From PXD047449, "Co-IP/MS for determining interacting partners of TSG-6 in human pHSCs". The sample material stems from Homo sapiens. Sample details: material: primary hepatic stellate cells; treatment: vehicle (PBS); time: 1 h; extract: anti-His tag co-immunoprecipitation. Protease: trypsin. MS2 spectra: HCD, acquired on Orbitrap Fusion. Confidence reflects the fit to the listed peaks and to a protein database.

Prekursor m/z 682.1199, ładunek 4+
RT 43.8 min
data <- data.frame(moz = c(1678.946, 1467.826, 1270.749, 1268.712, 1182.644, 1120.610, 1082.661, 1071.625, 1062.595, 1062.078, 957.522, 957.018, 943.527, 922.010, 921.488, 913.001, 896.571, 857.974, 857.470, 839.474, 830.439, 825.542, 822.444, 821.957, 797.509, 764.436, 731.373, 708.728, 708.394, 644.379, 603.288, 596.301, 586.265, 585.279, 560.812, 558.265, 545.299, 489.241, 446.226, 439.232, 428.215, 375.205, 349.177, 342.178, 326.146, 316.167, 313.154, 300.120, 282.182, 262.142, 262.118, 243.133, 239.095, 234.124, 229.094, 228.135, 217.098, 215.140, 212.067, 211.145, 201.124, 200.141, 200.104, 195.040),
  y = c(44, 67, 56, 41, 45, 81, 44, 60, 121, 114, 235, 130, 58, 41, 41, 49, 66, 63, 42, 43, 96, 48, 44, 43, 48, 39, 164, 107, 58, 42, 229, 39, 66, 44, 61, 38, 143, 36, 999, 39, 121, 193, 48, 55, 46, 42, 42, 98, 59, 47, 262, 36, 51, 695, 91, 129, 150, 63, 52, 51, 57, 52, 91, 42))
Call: NFINNPLAQADWAAKKLVWVPSDK [0.99]
Modified residues: none | Monoisotopic mass: 2724.4388 Da | Protein match: Myosin-9 (MYH9, P35579) | Protein's organism: Homo sapiens | Observed mass: 2724.450 Da | Stretches of unproven order: N1-F2, P6-L7, W12-A13, A14-K15, D23-K24
Peak assignments: 262.142 y(2) | 349.177 y(3) | 446.226 y(4) | 545.299 y(5) | 731.373 y(6) | 830.439 y(7) | 943.527 y(8) | 1071.625 y(9) | 1270.749 y(11) | 764.436 y(13)^2 | 821.957 y(14)^2 | 857.470 y(15)^2 | 921.488 y(16)^2 | 957.018 y(17)^2 | 1062.078 y(19)^2 | 708.394 y(19)^3 | 262.118 b(2) | 375.205 b(3) | 489.241 b(4) | 603.288 b(5) | 428.215 y(4)-H2O | 913.001 y(16)-NH3^2 | 585.279 b(5)-H2O | 586.265 b(5)-NH3 | 234.124 a(2) | 200.104 internal AQ | 200.141 internal AK | 211.145 internal PL | 228.135 internal IN | 229.094 internal NN | 282.182 internal PLA | 300.120 internal PSD | 326.146 internal NNP | 342.178 internal INN | 439.232 internal INNP | 596.301 internal PLAQAD | 708.728 y(19)^3 iso1 | 857.974 y(15)^2 iso1 | 957.522 y(17)^2 iso1